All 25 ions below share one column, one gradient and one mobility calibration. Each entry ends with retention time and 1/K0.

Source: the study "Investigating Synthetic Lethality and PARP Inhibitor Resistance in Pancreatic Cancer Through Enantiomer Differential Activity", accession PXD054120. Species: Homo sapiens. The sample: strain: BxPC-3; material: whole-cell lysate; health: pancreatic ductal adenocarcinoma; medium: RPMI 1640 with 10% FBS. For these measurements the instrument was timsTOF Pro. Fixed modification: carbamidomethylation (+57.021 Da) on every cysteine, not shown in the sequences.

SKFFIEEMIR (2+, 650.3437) RT 38.6 min; 1/K0 = 0.945
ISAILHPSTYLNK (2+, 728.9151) RT 30.1 min; 1/K0 = 1.046
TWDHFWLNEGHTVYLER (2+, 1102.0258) RT 39.8 min; 1/K0 = 1.258
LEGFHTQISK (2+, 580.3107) RT 21.0 min; 1/K0 = 0.903
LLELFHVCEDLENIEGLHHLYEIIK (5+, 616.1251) RT 55.1 min; 1/K0 = 0.941
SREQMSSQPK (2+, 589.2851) RT 9.7 min; 1/K0 = 0.887
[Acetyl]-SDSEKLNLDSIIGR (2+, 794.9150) RT 42.3 min; 1/K0 = 1.074
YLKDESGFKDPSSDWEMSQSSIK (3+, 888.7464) RT 32.1 min; 1/K0 = 0.963
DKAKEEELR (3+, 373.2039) RT 10.3 min; 1/K0 = 0.735
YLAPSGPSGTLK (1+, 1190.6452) RT 24.4 min; 1/K0 = 1.203
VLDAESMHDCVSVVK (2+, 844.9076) RT 28.5 min; 1/K0 = 1.128
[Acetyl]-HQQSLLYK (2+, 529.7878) RT 16.1 min; 1/K0 = 0.856
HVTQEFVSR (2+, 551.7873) RT 15.4 min; 1/K0 = 0.873
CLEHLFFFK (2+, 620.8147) RT 41.5 min; 1/K0 = 0.935
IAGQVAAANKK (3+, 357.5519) RT 9.7 min; 1/K0 = 0.716
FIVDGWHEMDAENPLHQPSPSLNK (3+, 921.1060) RT 39.8 min; 1/K0 = 1.023
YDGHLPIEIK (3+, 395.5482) RT 30.5 min; 1/K0 = 0.705
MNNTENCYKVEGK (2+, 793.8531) RT 14.5 min; 1/K0 = 1.013
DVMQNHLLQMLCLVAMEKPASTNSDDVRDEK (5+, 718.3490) RT 50.1 min; 1/K0 = 0.955
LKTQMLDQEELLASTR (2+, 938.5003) RT 33.9 min; 1/K0 = 1.164
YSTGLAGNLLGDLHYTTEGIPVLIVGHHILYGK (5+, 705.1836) RT 56.1 min; 1/K0 = 0.967
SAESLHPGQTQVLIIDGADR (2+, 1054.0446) RT 32.4 min; 1/K0 = 1.215
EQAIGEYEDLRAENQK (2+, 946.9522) RT 24.8 min; 1/K0 = 1.161
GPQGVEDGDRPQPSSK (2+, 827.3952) RT 13.6 min; 1/K0 = 1.060
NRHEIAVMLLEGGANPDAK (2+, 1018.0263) RT 32.1 min; 1/K0 = 1.167